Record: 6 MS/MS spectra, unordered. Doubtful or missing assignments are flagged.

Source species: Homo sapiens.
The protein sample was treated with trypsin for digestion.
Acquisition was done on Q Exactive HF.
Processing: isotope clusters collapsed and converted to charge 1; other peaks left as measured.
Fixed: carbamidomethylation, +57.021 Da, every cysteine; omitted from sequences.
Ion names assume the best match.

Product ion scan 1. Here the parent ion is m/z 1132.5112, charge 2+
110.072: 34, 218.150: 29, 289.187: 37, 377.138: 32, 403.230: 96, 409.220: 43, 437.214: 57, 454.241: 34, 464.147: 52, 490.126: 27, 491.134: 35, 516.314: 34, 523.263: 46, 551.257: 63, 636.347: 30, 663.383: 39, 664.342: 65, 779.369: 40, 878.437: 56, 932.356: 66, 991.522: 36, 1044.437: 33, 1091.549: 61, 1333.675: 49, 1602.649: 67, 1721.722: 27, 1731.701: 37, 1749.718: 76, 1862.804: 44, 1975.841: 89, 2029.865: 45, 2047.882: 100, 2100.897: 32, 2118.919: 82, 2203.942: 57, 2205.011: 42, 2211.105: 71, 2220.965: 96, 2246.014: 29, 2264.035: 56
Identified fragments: y2 218.150; y3 289.187; y4 403.230; y5 516.314; y6 663.383; y10 1091.549; y12 1333.675; b4 437.214; b5 551.257; b6 664.342; b9 1044.437; b17 1975.841; b18-NH3 2029.865; b19-NH3 2100.897; a4 409.220; a5 523.263; a6 636.347; imm. H 110.072
Top candidate: LGEHNIDVLEGNEQFINAAK and an iron(III) ion in place of three protons (+52.911 Da), position not fixed by the fragments - 90%

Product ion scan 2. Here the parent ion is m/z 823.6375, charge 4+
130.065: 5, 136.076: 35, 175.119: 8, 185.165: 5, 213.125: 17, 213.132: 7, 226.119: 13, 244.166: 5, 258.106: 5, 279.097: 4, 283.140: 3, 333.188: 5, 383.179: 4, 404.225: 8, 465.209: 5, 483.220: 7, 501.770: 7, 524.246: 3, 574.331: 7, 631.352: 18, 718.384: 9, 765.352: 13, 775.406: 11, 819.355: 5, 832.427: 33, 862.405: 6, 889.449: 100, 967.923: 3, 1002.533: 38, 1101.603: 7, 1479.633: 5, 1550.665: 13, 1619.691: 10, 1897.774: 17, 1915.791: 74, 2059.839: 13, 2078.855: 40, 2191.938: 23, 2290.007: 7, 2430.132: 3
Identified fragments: y1 175.119; y3 333.188; y4 404.225; y6 574.331; y7 631.352; y8 718.384; y9 775.406; y10 832.427; y11 889.449; y12 1002.533; y12++ 501.770; y13 1101.603; y26 2430.132; b2 258.106; b4 483.220; b7 765.352; b8 862.405; b22 2290.007; b4-H2O 465.209; b20-H2O 2059.839; internal PQ 226.119; internal PQG 283.140; imm. Y 136.076
Top candidate: QEPQPQGPPPAAGAVASYDYLVIGGGSGGLASAR, carrying an iron(III) ion in place of three protons (+52.911 Da) at an undetermined site - 40% / other - 60%

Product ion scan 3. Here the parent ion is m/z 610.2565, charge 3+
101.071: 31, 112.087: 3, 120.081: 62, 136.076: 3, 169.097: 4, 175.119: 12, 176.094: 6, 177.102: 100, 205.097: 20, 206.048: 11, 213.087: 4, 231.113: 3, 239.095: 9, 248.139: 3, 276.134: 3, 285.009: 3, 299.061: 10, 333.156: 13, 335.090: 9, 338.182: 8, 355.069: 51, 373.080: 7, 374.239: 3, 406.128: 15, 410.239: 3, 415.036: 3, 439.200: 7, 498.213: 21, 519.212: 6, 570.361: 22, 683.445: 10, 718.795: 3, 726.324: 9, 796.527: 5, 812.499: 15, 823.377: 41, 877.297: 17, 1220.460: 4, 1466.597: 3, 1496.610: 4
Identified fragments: -
Top candidate: unknown

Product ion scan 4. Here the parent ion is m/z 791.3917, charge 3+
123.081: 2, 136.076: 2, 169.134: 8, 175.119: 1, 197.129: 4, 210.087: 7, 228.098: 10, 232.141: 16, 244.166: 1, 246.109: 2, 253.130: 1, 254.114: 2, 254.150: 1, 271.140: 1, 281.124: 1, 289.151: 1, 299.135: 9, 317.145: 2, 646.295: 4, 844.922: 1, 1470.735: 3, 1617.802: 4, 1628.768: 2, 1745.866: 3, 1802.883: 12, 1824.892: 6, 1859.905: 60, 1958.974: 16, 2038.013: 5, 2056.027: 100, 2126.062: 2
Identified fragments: y1 175.119; y2 232.141; y5 646.295; y12 1470.735; y13 1617.802; y14++ 844.922; y15 1745.866; y16 1802.883; y17 1859.905; y18 1958.974; y19 2056.027; b3 246.109; b4 317.145; y19-H2O 2038.013; b3-H2O 228.098; b4-H2O 299.135; a4 289.151; internal PV-CO 169.134; internal PV 197.129; internal PVG 254.150; internal VGGG 271.140
Top candidate: GSTAPVGGGAFPTIVEREPW(ox)DGR - 70% / GSTAPVGGGAFPTIVEREP(ox)WDGR - 5% / other - 25%
Too few site-determining ions to place the modification firmly.

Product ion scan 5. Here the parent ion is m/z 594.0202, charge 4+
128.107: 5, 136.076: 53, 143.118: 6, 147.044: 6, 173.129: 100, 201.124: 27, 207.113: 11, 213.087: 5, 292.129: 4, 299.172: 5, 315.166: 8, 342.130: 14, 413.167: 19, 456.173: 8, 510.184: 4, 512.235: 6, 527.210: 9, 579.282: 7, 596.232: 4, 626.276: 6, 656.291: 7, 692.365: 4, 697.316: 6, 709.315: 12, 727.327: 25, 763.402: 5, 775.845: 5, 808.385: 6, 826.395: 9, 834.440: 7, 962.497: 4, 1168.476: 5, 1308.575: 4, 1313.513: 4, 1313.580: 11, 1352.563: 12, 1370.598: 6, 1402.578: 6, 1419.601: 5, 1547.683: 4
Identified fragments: -
Top candidate: unknown

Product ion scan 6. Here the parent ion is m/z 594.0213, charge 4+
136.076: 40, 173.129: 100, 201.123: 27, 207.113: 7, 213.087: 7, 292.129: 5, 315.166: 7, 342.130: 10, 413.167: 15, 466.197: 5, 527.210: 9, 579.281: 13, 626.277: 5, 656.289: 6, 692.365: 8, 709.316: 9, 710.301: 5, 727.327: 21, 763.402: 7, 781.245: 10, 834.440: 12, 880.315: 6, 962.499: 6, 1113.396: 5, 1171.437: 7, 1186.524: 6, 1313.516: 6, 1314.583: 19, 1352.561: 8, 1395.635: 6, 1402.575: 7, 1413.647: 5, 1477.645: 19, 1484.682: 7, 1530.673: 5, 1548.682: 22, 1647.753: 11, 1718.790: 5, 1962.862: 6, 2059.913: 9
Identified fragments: -
Top candidate: no peptide assigned